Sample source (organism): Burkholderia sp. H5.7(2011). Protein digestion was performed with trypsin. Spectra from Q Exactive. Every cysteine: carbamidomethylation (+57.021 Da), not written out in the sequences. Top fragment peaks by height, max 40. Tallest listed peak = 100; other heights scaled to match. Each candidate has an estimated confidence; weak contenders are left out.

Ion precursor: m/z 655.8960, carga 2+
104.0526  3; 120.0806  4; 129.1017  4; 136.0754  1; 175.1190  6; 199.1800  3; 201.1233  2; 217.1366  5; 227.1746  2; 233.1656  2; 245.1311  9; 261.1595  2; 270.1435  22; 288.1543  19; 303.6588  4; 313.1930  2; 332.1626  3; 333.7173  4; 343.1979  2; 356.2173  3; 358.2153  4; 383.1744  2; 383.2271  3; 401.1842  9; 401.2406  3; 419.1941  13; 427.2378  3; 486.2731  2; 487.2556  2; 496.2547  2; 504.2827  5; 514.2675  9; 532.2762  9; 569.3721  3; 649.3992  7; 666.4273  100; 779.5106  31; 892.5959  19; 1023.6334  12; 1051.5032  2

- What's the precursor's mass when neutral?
  Evaluating 2 × (m/z − 1.00728) gives 1309.777 Da.

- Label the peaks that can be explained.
  - imm(M), 104.05
- y1, 175.12
- LI-CO internal, 199.18
- SI internal, 201.12
- IM-CO internal, 217.14
- LI internal, 227.17
- IM internal, 245.13
- b3-H2O, 270.14
- b3, 288.15
- SIM internal, 332.16
- y6^2, 333.72
- IML internal, 358.22
- b4-H2O, 401.18
- b4, 419.19
- a5, 504.28
- b5-H2O, 514.27
- b5, 532.28
- y5, 569.37
- y6-NH3, 649.40
- y6, 666.43
- y7, 779.51
- y8, 892.60
- y9, 1023.63

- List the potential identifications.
  SSIMLIPPLLAR 99%